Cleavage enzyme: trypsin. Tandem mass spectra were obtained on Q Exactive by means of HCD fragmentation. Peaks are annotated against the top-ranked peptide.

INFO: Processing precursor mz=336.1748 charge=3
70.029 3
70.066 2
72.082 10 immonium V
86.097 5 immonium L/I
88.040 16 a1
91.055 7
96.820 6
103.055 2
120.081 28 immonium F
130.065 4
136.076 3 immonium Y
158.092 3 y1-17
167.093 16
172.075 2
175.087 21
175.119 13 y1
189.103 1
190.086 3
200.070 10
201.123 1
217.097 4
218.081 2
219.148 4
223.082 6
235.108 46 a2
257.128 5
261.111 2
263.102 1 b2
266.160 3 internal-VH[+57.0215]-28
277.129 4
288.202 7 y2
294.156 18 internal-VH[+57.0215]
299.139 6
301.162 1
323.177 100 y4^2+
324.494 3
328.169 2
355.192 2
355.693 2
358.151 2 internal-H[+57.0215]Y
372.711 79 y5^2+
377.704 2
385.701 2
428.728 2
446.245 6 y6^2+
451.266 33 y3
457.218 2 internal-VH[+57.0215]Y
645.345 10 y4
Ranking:
#1 DFVH[+57.0215]YLR: 0.90
Monoisotopic mass: 1005.5032 Da
Mass error: -0.6 ppm
Backbone bonds with an ion: 6 of 6
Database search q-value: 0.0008